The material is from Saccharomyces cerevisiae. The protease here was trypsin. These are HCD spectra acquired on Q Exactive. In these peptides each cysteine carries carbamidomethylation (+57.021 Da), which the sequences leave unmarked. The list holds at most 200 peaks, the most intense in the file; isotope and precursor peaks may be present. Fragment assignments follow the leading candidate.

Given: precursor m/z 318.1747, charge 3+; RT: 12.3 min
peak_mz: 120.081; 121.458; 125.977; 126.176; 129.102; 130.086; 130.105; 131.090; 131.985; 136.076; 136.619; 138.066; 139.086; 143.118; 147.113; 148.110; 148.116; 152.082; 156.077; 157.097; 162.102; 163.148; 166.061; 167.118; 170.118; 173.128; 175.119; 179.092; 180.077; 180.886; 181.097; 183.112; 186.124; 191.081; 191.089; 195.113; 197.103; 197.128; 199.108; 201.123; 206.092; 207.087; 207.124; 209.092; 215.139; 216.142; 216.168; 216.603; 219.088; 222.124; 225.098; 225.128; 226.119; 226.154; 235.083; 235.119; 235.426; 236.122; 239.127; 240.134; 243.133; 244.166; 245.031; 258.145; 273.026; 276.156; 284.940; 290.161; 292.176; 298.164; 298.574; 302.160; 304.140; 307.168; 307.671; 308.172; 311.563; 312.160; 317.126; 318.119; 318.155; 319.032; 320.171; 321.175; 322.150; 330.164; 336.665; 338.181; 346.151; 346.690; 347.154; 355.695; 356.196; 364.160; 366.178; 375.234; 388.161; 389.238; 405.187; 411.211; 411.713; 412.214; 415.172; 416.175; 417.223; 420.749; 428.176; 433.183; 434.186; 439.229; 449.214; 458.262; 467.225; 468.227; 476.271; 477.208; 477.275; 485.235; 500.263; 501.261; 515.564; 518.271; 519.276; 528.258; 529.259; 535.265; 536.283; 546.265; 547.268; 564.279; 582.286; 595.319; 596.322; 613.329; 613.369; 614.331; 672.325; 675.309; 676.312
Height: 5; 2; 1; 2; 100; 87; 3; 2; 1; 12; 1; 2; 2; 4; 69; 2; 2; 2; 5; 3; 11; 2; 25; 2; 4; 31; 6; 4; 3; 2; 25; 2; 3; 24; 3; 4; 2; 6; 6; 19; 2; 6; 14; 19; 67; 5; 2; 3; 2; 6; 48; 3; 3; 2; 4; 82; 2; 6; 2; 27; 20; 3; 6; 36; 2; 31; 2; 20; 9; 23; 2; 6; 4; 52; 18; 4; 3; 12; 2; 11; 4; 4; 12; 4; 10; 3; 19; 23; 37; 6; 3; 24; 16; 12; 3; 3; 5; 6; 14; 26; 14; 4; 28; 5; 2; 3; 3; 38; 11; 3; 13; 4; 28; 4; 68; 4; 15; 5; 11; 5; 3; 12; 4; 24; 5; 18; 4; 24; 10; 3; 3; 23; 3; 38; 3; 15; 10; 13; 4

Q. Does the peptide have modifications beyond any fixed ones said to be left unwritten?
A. No modifications to list.

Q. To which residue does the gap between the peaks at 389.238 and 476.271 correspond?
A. The separation is 87.033, consistent with serine (S) at residue mass 87.032.

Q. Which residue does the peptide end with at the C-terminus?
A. K (lysine).

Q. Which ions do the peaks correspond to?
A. 129.102 (y1-H2O); 130.086 (y1-NH3); 147.113 (y1); 476.271 (y4); 215.139 (a2); 307.168 (y5 2+); 613.329 (y5); 346.151 (internal EPH-H2O); 258.145 (y2-H2O); 276.156 (y2); 467.225 (internal HSLE); 411.211 (y7-H2O 2+); 355.695 (y6 2+); 546.265 (b5-H2O); 298.164 (y5-H2O 2+); 595.319 (y5-H2O); 338.181 (internal HSL); 243.133 (b2); 307.671 (y5 2+ isotope); 356.196 (y6 2+ isotope); 614.331 (y5 isotope); 477.275 (y4 isotope); 411.713 (y7-H2O 2+ isotope); 320.171 (internal HSL-H2O); 364.160 (internal EPH); 322.150 (internal PHS); 547.268 (b5-H2O isotope); 346.690 (y6-H2O 2+); 389.238 (y3); 216.142 (a2 isotope); 468.227 (internal HSLE isotope); 536.283 (a5); 308.172 (y5 2+ 2nd isotope); 321.175 (internal HSL-H2O isotope); 412.214 (y7-H2O 2+ 2nd isotope); 458.262 (y4-H2O); 304.140 (internal PHS-H2O); 347.154 (internal EPH-H2O isotope); 564.279 (b5); 596.322 (y5-H2O isotope); 130.105 (y1-H2O isotope); 330.164 (internal SLE); 239.127 (b4 2+); 148.116 (y1 isotope); 131.090 (y1-NH3 isotope)

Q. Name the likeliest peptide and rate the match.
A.
1. IEPHSLEK, 0.99

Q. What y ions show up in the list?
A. y1, y2, y3, y4, y5 and y6.